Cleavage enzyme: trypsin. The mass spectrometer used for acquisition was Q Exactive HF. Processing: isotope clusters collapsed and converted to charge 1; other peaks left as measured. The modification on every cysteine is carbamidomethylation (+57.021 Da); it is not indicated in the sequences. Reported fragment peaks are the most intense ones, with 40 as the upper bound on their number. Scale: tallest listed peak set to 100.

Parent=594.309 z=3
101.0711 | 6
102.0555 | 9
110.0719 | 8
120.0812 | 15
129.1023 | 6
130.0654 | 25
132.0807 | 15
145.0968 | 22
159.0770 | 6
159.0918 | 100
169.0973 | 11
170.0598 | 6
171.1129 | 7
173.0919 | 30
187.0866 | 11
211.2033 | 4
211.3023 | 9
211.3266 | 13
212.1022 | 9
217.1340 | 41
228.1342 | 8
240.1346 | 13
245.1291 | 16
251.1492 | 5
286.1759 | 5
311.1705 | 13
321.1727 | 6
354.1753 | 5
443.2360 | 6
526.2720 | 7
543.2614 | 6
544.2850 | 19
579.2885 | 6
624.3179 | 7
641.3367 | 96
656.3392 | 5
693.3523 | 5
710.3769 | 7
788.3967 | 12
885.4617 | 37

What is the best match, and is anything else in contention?
- TALNPAAAWPFPTGNRP (0.99)

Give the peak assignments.
120.0812 [F immonium]; 145.0968 [a2+]; 159.0770 [int(TG)]; 159.0918 [W immonium]; 169.0973 [int(PA)]; 173.0919 [b2+]; 212.1022 [int(NP)]; 217.1340 [int(PF-CO)]; 228.1342 [int(LN)]; 240.1346 [int(PAA)]; 245.1291 [int(PF)]; 286.1759 [b3+]; 311.1705 [int(PAAA)]; 321.1727 [y6++]; 354.1753 [int(NPAA)]; 443.2360 [y4+]; 526.2720 [y5-H2O+]; 544.2850 [y5+]; 624.3179 [y6-NH3+]; 641.3367 [y6+]; 693.3523 [b8-NH3+]; 710.3769 [b8+]; 788.3967 [y7+]; 885.4617 [y8+]